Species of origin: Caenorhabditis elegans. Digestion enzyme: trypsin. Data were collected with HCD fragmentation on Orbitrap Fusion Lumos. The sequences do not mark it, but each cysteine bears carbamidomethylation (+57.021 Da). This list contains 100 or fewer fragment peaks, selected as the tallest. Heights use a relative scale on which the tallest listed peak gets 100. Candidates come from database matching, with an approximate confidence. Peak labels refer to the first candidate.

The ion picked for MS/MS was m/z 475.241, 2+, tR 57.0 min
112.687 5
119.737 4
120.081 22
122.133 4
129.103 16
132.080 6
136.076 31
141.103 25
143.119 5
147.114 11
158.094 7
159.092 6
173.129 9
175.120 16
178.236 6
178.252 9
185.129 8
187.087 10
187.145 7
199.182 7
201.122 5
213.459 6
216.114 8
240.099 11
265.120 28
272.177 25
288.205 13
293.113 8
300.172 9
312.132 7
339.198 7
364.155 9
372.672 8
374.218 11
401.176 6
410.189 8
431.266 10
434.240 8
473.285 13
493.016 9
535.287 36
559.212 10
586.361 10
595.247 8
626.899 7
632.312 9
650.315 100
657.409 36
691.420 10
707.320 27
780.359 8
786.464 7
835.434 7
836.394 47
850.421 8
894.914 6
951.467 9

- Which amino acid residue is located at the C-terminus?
  Arginine, written R.

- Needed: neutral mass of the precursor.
  Evaluating 2 × (m/z − 1.00728) gives 948.467 Da.

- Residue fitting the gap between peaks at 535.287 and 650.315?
  The gap comes to 115.028. The residue that fits is aspartate (D), residue mass 115.027.

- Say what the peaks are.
  y_1 +R at 175.12 | y_4 +TTG at 434.24 | y_5 +T at 535.29 | y_6 +D at 650.32 | y_7 +W at 836.39 | b_2 +IW at 300.17 | y_1-NH3 at 158.09 | y_7-NH3++ at 410.19 | a_2 at 272.18 | immonium W at 159.09

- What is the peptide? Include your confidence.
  {"IWDTTTGR": "99%"}
Likely co-fragmented peptide: YEALVAQR (2+, m/z 475.26): b_2 at 293.11 | b_3 at 364.16 | y_3 at 374.22 | y_4 at 473.29 | y_6 at 657.41